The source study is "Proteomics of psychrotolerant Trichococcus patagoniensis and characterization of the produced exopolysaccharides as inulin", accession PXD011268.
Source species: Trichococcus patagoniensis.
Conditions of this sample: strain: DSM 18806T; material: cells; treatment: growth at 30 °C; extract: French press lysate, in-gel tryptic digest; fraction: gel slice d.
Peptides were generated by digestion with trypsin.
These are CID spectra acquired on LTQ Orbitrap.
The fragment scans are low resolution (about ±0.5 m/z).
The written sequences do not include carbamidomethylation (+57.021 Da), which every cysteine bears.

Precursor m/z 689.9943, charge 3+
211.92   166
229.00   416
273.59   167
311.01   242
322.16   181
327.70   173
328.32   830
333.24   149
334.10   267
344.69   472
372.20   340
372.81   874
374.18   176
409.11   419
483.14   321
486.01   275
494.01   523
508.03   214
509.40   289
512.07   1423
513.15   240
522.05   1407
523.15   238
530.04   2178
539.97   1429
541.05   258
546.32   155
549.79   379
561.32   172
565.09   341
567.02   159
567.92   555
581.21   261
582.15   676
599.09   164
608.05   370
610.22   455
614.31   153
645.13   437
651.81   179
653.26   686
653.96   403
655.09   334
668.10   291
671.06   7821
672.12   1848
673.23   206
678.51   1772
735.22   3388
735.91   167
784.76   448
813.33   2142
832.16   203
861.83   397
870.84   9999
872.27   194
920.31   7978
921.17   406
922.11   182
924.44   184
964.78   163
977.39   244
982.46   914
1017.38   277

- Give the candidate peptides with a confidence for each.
  NNVDGVYSSDPMKDLNATK
Probability correct: 99%
Close rivals: none found

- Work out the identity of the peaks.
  {"229.00": "b2", "311.01": "b3-NH3", "328.32": "b3", "483.14": "b5-NH3", "509.40": "y9++", "582.15": "b6-NH3", "610.22": "y11++", "653.96": "y12++", "735.22": "y13++", "784.76": "y14++", "813.33": "y15++", "870.84": "y16++", "920.31": "y8 or y17++", "977.39": "y18++", "1017.38": "y9"}

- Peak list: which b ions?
  b2 and b3.

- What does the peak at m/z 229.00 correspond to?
  m/z 229.00 is b2: the first 2 residues (NN), charge 1+.